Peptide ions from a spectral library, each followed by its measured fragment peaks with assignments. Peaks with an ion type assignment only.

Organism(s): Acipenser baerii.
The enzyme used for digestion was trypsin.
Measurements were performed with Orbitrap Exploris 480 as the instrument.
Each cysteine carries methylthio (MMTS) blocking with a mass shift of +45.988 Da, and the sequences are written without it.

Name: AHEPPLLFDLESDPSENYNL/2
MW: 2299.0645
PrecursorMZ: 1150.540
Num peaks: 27
110.071 216 H immonium
120.082 276 F immonium
209.104 239 b2
213.089 121 internal DP
229.118 135 y2-17
246.145 191 y2
250.120 123 internal NY-28
278.114 266 internal NY
308.198 100 internal PPL
314.136 201 internal PSE
338.146 357 b3
421.281 143 internal PPLL
428.177 341 internal PSEN
645.339 162 b6
683.380 283 internal PPLLFD
758.424 380 b7
819.352 181 y7-17
836.378 339 y7
905.488 283 b8
1020.527 275 b9
1133.610 310 b10
1262.644 346 b11
1331.661 111 b12-18
1349.676 159 b12
1446.702 179 b13-18
1464.698 999 b13
1777.840 125 b16
ID confidence: firm

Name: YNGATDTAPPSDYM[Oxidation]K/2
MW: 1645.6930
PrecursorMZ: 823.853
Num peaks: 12
147.113 108 y1
261.086 25 b2-17
278.114 125 b2
335.135 184 b3
397.172 97 internal PPSD
457.208 51 y3
560.234 50 internal PPSDY
692.324 82 y6-64
756.331 94 y6
789.378 623 y7-64
853.376 999 y7
924.407 126 y8
ID confidence: firm

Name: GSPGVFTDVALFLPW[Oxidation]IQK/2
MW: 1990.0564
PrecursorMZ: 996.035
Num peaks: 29
120.081 95 F immonium
147.113 51 y1
155.081 221 internal PG
224.104 28 b3-18
254.150 226 internal PGV
258.144 66 y2-17
275.171 63 y2
300.134 142 internal PW[Oxidation]
332.197 24 internal ALF
364.152 30 internal FTD
380.192 69 b5-18
388.256 96 y3
401.221 58 internal PGVF
413.218 115 internal LPW[Oxidation]
463.221 30 internal VFTD
527.258 38 b6-18
541.278 78 internal PW[Oxidation]IQ
572.319 94 y4-18
590.336 34 y4
617.292 151 internal PGVFTD
687.382 999 y5
800.466 210 y6
947.534 154 y7
1060.625 131 y8
1131.658 203 y9
1230.722 60 y10
1345.753 90 y11
1446.799 144 y12
1593.876 155 y13
ID confidence: good